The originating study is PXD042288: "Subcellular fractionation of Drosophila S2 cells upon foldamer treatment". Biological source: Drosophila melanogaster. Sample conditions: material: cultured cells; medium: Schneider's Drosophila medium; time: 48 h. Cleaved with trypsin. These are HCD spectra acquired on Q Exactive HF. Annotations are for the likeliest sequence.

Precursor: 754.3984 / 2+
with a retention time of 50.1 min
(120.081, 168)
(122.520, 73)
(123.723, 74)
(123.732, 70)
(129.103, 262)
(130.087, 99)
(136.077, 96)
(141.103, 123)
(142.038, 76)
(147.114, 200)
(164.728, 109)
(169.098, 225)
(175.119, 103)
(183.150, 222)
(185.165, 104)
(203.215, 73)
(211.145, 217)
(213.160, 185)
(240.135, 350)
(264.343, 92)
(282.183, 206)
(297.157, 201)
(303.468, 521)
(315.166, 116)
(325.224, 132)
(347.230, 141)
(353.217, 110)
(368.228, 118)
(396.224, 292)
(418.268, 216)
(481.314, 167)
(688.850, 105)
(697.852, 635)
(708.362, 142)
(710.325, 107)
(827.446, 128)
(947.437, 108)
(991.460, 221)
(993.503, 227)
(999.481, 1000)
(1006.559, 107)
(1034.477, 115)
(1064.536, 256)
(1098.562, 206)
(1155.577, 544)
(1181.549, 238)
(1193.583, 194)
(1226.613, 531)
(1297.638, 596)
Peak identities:
120.08  imm(F)
129.10  y1-H2O
130.09  y1-NH3
141.10  int. PA-CO
147.11  y1
169.10  int. PA
183.15  a2
211.15  b2
240.14  int. PAA
282.18  b3
297.16  int. PAAG
325.22  a4
347.23  y3
353.22  b4
396.22  int. PAAGV
418.27  y4
688.85  y14-H2O²⁺
697.85  y14²⁺
827.45  y7
991.46  b10
999.48  y9
1098.56  y10
1155.58  y11
1226.61  y12
1297.64  y13
Candidate: LPAAGVGDM[+31.9898]FVATVK [probable, 85%]; or none of these [outside chance, 15%]
Modifications: dioxidation on M9
Theoretical neutral mass: 1506.7752 Da
Matched intensity: 67%
Backbone bonds with an ion: 11 of 14
From protein: Large ribosomal subunit protein uL14 (RpL23, P48159)
Residues: 52-66
Measured neutral mass: 1506.782 Da